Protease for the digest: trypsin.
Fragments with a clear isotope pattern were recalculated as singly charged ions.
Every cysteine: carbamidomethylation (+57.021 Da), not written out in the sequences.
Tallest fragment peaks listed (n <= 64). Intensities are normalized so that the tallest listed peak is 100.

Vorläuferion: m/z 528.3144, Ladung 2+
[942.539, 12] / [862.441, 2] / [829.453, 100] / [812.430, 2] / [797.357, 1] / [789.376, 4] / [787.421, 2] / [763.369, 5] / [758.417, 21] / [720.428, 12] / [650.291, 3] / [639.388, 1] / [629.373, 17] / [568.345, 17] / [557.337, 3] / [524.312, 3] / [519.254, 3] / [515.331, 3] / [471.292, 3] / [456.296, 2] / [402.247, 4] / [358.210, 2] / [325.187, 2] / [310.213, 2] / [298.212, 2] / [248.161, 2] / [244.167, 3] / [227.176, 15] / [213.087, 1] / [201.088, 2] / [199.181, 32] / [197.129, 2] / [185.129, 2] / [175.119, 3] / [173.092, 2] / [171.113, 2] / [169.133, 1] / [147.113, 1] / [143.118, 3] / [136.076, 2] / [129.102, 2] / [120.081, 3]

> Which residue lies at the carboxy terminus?
It is arginine (R).

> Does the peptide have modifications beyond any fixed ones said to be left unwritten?
No, none to report.

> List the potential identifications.
LLAENLNLR, firm, 99%

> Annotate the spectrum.
ion	m/z
y1	175.119
y3	402.247
y4	515.331
y5	629.373
y6	758.417
y7	829.453
y8	942.539
b2	227.176
b3	298.212
y7-NH3	812.430
a2	199.181
internal AE-CO	173.092
internal LA	185.129
internal AE	201.088

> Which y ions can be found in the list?
y1, y3, y4, y5, y6, y7 and y8.

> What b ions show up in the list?
b2 and b3.